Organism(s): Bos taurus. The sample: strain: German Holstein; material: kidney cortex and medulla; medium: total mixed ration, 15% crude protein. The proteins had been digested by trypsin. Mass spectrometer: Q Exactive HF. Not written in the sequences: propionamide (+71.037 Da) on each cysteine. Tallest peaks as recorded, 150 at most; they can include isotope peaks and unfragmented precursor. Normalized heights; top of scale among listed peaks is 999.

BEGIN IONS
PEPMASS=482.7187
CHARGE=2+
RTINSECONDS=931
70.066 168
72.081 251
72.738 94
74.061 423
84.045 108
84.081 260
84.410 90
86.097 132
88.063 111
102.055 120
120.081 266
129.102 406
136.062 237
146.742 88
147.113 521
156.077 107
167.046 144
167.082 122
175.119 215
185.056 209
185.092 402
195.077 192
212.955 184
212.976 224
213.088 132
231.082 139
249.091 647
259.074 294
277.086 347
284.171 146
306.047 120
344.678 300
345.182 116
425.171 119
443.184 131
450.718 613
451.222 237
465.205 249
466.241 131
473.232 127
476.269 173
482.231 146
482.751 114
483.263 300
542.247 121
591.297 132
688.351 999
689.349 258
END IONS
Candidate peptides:
* M(ox)EPDETVK: strong
Modifications: oxidation on M1; Cleavages seen: 4 of 7; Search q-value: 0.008; Protein: UV excision repair protein RAD23 homolog A (RAD23A, A3KMV2); Protein positions: 19-26; Organism: Bos taurus
Matched peaks: 70.066 -> Imm-P, 72.081 -> Imm-V, 74.061 -> Imm-T, 84.045 -> Imm-E-H2O, 84.081 -> Imm-K-NH3, 102.055 -> Imm-E, 129.102 -> y1-H2O, 147.113 -> y1, 213.088 -> b2-CH4SO, 249.091 -> a2, 259.074 -> b2-H2O, 277.086 -> b2, 344.678 -> y6++, 345.182 -> y6++ iso1, 450.718 -> parent-CH4SO++, 451.222 -> parent-CH4SO++ iso1, 476.269 -> y4, 542.247 -> internal PDETV, 591.297 -> y5, 688.351 -> y6, 689.349 -> y6 iso1